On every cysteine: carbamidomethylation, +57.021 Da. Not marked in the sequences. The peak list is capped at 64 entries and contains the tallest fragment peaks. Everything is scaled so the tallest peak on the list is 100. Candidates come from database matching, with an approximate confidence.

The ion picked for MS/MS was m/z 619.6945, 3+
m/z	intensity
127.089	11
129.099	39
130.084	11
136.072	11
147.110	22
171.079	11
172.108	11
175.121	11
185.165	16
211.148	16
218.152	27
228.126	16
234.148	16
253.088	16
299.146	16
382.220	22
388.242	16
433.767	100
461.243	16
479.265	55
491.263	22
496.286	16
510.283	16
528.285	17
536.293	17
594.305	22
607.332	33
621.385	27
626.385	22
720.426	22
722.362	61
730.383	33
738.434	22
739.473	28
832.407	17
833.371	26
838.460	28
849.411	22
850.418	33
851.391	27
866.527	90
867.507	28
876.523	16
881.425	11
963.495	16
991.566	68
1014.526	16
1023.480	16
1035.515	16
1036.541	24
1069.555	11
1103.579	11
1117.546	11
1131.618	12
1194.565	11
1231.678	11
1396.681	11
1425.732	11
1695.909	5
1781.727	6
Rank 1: GIVKDIIHDPGRGAPLAK (probable)
Elemental formula: C83H141N25O23
Monoisotopic mass: 1856.0632 Da
Error: -0.8 ppm
Share of listed intensity explained: 39%
Bonds covered: 6 of 17
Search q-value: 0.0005
Neutral mass: 1856.062 Da
Stretches of unproven order: G1-I6, P10-L16
Fragment matches: 147.11 -> y1 | 218.15 -> y2 | 866.53 -> y9 | 433.77 -> y9++ | 1231.68 -> y12 | 626.39 -> b6 | 739.47 -> b7 | 876.52 -> b8 | 991.57 -> b9 | 496.29 -> b9++ | 130.08 -> y1-NH3 | 607.33 -> y12-H2O++ | 536.29 -> b10-NH3++ | 382.22 -> int. RGAP | 479.27 -> int. DIIH

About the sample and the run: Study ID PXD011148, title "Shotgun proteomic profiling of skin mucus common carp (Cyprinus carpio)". The sample originates from Cyprinus carpio. Mucus solubilized in urea/thiourea/CHAPS lysis buffer, sonicated; 1D SDS-PAGE, silver staining, in-gel trypsin digestion; nano-LC on a 25 cm PepMap C18 column, TripleTOF 5600+ with IDA library runs and SWATH quantification. Experimental condition: material: skin mucus; treatment: non-exposed control; group: non-exposed control. Cleavage enzyme: trypsin. The mass spectrometer was TripleTOF 5600.